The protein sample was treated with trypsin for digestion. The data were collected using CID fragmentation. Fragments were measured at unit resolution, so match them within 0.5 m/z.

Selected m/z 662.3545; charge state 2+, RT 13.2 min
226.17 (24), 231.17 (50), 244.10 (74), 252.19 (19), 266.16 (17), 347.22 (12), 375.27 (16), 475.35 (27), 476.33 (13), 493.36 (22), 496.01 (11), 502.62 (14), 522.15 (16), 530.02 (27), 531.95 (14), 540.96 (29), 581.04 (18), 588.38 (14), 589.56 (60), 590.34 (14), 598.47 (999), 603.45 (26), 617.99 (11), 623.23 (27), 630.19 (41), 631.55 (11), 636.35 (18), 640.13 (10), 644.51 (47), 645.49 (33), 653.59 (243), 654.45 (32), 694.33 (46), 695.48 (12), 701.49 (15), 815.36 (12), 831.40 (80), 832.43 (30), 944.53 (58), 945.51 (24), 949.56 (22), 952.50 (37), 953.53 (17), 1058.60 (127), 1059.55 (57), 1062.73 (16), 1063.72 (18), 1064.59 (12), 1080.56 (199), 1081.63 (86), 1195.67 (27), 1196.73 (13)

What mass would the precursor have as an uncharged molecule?
It is 1322.694 Da, since (m/z − 1.00728) × 2 gives that value.

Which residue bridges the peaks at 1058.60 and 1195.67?
Difference 137.07, in line with histidine (H) (residue mass 137.06).

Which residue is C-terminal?
Lysine, i.e. K.

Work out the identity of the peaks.
| m/z | ion |
|---|---|
| 598.47 | y10²⁺ |
| 653.59 | prec-H2O²⁺ |
| 1080.56 | b9 |
| 1058.60 | y9 |
| 1081.63 | b9 isotope |
| 831.40 | y7 |
| 244.10 | y2 |
| 944.53 | y8 |
| 1059.55 | y9 isotope |
| 694.33 | y6 |
| 630.19 | b5 |
| 832.43 | y7 isotope |
| 540.96 | b9²⁺ |
| 623.23 | y5 |
| 475.35 | b4-H2O |
| 1195.67 | y10 |
| 530.02 | y9²⁺ |
| 945.51 | y8 isotope |
| 226.17 | y2-H2O |
| 493.36 | b4 |
| 949.56 | b8 |
| 1196.73 | y10 isotope |
| 695.48 | y6 isotope |

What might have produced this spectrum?
KHNLHATFMPK
How sure: 0.99